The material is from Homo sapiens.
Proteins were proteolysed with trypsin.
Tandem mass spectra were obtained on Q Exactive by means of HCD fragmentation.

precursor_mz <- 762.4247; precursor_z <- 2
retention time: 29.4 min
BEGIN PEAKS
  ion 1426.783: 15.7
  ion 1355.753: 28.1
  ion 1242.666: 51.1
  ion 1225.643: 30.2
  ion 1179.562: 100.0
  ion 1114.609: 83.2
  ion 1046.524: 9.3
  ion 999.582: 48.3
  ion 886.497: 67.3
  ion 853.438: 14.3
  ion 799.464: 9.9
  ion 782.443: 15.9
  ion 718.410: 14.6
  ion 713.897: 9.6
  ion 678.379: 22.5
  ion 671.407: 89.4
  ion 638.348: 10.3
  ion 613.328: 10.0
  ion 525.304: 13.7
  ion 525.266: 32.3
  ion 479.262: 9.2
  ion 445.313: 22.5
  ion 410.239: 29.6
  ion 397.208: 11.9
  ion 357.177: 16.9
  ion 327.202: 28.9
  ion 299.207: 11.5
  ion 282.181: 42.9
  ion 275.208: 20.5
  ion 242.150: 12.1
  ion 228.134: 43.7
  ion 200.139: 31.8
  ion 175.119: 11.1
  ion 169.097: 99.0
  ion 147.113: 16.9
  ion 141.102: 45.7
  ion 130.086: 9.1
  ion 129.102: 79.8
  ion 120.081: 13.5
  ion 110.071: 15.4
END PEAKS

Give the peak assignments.
169.097 = b(2), 671.407 = y(6), 1114.609 = y(10), 129.102 = y(1)-H2O, 886.497 = y(8), 1242.666 = y(11), 999.582 = y(9), 141.102 = a(2), 282.181 = b(3), 525.266 = b(5), 1225.643 = y(11)-NH3, 410.239 = b(4), 1355.753 = y(12), 678.379 = y(12)²⁺, 445.313 = y(4), 275.208 = y(2), 357.177 = internal LQD, 147.113 = y(1), 782.443 = y(7)-NH3, 1426.783 = y(13), 853.438 = b(8), 525.304 = internal PEGLK, 242.150 = internal LQ, 397.208 = internal PEGL, 299.207 = internal GLK, 638.348 = b(6), 613.328 = y(11)-NH3²⁺, 799.464 = y(7), 713.897 = y(13)²⁺, 130.086 = y(1)-NH3

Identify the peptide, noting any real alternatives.
1. PALQDLSQPEGLKK | high, 99%

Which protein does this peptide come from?
Methionine synthase (MTR, Q99707), residues 3 to 16.

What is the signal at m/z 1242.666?
The ion y(11) gives the peak at m/z 1242.666; it corresponds to the last 11 residues (QDLSQPEGLKK), charge 1+.

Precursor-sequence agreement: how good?
theoretical_mz=762.4250; error=-0.4 ppm.

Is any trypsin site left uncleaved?
The number of missed sites is 1: after K13.